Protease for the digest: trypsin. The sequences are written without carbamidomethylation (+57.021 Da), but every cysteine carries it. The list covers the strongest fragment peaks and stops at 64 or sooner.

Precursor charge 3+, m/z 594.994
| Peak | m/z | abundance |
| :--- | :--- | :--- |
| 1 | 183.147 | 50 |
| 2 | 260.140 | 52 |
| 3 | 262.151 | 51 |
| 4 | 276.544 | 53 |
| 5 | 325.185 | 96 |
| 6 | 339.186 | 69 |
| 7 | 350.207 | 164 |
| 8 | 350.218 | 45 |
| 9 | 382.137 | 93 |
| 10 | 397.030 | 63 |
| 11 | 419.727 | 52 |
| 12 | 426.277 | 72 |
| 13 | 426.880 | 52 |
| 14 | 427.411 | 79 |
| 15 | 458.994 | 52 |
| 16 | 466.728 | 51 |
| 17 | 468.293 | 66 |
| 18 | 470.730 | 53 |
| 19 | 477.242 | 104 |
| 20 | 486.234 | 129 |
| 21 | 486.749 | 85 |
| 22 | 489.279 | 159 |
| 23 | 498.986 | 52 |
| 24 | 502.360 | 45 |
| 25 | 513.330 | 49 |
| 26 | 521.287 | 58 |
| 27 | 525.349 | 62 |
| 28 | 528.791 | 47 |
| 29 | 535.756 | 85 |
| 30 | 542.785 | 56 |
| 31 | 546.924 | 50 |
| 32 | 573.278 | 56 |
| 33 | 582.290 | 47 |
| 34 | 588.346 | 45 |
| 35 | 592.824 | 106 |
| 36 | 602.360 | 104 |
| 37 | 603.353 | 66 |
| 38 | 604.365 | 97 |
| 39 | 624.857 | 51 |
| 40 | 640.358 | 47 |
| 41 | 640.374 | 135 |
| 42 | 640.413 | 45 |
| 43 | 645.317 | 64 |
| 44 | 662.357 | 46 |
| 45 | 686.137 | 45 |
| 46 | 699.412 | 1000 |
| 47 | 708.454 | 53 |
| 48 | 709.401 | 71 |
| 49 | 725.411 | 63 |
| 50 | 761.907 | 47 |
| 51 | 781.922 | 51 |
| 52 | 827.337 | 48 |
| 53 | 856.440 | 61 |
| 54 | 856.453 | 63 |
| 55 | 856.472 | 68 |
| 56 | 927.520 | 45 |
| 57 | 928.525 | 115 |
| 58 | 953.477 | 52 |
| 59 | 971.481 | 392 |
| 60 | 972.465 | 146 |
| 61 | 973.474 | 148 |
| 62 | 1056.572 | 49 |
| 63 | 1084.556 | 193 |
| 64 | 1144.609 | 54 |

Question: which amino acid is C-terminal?
Arginine, R.

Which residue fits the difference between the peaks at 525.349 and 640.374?
Spacing 115.025 -> aspartate (D), residue mass 115.027.

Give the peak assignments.
262.151 = y2 | 489.279 = y4 | 602.360 = y5 | 699.412 = y6 | 350.207 = y6^2 | 927.520 = y8 | 1056.572 = y9 | 528.791 = y9^2 | 426.277 = b4 | 525.349 = b5 | 640.374 = b6 | 856.453 = b8 | 971.481 = b9 | 486.234 = b9^2 | 1084.556 = b10 | 542.785 = b10^2 | 709.401 = b7-18 | 419.727 = b8-18^2 | 953.477 = b9-18 | 477.242 = b9-18^2 | 325.185 = PLN internal

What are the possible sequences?
IRGVVDSEDLPLNISR
Confidence: 99%
Not ruled out: nothing close

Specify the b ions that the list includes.
b4, b5, b6, b8, b9 and b10.

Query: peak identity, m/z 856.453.
m/z 856.453 is assigned as b8, that is, the first 8 residues (IRGVVDSE), charge 1+.